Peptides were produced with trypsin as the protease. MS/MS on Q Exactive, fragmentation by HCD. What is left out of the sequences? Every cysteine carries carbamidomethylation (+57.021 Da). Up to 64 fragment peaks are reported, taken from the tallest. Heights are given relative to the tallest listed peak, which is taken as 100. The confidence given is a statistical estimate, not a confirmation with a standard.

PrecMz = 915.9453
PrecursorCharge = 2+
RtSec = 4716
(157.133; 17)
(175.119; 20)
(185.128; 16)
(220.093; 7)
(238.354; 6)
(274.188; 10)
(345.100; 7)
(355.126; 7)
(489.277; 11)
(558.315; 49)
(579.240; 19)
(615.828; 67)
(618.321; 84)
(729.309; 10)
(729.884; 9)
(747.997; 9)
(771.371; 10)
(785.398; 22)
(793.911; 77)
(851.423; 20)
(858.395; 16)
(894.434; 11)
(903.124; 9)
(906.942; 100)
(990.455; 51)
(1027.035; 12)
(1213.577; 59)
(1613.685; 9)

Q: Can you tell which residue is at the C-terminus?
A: That is arginine (R).

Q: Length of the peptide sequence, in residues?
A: The peptide is 15 residues long.

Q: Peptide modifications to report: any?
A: Negative.

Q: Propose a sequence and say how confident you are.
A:
- EDQLDDRLIDENTVR 0.99

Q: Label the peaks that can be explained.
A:
175.119,y1
274.188,y2
355.126,b3-H2O
489.277,y4
558.315,y9++
615.828,y10++
618.321,y5
729.884,y12++
785.398,y13-NH3++
793.911,y13++
851.423,y14++
906.942,precursor-H2O++
1213.577,b10